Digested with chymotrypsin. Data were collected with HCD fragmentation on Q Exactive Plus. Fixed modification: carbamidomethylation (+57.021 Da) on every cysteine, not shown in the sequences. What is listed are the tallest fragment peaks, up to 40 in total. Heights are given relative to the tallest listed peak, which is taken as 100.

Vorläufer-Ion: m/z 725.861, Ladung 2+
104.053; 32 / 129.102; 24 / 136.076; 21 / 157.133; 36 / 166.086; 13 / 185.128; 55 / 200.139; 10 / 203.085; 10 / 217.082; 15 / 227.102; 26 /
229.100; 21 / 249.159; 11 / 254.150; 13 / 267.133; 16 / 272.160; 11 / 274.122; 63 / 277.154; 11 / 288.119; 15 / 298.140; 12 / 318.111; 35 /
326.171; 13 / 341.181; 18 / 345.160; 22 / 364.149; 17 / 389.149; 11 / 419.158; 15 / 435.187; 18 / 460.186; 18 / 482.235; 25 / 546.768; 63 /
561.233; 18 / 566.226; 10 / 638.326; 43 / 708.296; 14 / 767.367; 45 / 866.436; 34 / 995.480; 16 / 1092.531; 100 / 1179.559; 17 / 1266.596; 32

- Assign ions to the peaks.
  1092.53 [y(10)] | 546.77 [y(10)^2+] | 185.13 [b(2)] | 767.37 [y(7)] | 638.33 [y(6)] | 157.13 [a(2)] | 866.44 [y(8)] | 1266.60 [y(12)] | 227.10 [int(PE)] | 482.24 [y(4)] | 136.08 [imm. Y] | 341.18 [b(4)-H2O] | 1179.56 [y(11)] | 995.48 [y(9)] | 254.15 [b(3)-H2O] | 326.17 [int(PEV)] | 272.16 [b(3)]

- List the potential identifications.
  1. LASSPEVEGVSGRY, probability 0.99